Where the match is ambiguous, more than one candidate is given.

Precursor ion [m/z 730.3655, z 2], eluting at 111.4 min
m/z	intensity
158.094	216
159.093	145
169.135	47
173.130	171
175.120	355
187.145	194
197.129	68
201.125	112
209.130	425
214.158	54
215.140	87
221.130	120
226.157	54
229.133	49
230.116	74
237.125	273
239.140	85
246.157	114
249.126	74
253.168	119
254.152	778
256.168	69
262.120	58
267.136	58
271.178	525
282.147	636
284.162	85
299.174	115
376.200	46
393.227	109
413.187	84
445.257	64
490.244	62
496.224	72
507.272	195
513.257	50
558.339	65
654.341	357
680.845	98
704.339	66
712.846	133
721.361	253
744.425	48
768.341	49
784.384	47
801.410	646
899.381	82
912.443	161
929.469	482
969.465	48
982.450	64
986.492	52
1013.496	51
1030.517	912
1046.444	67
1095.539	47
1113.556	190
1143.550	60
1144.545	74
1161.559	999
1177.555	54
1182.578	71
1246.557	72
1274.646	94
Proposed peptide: [+57.0215]-QIMTQFFNFAR
Confidence: 85%
Other candidates: none
Modifications: carbamidomethylation on the N-terminus
Elemental formula: C67H98N18O17S
Precursor mass error: +5.9 ppm
Cleavages seen: 10 of 10
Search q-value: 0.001
Annotation:
158.094	a_1
175.120	y_1
229.133	y_2-17
230.116	internal TQ
246.157	y_2
262.120	internal FN
271.178	a_2
282.147	b_2-17
299.174	b_2
376.200	y_3-17
393.227	y_3
413.187	b_3-17
490.244	y_4-17
507.272	y_4
513.257	b_4-18
654.341	y_5
721.361	parent-18^2
784.384	y_6-17
801.410	y_6
912.443	y_7-17
929.469	y_7
1013.496	y_8-17
1030.517	y_8
1143.550	y_9-18
1144.545	y_9-18 isotope
1161.559	y_9
1274.646	y_10

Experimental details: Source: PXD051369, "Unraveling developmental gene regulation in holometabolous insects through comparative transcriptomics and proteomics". This one is from Bombyx mori. Experimental condition: material: whole animal; time: egg, freshly laid (white); stage: egg. Cleavage enzyme: trypsin. MS/MS on Orbitrap Exploris 480, fragmentation by HCD.